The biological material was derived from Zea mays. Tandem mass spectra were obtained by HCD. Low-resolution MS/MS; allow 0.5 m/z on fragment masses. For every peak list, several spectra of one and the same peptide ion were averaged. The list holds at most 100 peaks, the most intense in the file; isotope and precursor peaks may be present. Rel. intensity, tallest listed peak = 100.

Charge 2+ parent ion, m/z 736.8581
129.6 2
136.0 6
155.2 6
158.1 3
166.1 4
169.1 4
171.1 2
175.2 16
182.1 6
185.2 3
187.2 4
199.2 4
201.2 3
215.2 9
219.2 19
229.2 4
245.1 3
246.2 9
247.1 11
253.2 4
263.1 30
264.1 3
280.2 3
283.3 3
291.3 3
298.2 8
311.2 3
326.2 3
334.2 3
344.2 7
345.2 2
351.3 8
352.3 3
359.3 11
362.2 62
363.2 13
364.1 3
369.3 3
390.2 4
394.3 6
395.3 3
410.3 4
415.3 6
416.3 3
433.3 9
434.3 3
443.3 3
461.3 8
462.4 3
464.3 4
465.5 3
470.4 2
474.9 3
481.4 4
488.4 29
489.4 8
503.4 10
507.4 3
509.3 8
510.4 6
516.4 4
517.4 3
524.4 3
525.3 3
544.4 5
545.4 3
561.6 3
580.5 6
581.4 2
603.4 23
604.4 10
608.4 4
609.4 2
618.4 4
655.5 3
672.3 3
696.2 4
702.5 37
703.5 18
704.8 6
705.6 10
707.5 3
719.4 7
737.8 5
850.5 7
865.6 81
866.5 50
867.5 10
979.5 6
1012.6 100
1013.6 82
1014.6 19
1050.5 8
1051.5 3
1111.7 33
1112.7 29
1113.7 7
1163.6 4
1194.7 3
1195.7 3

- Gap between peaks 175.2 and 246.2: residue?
  Difference 71.0, in line with alanine (A) (residue mass 71.0).

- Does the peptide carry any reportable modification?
  Yes. To be listed: oxidation on M3.

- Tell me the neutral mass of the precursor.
  Mass (neutral) 1471.702 Da, computed as (m/z − 1.00728) × 2.

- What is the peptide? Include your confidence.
  VDM(ox)VFYVDEIAR (99%)

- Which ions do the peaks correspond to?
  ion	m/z
y1-NH3	158.1
y1	175.2
a2	187.2
b2	215.2
y2-NH3	229.2
y2	246.2
a3	334.2
b3-H2O	344.2
y3	359.3
b3	362.2
b3+i	363.2
a4 or y7^2	433.3
b4-H2O	443.3
b4	461.3
b4+i	462.4
y4-H2O	470.4
y4	488.4
y4+i	489.4
y5	603.4
y5+i	604.4
b5	608.4
y6	702.5
y6+i	703.5
y7	865.6
y7+i	866.5
y8	1012.6
y8+i	1013.6
y9	1111.7
y9+i	1112.7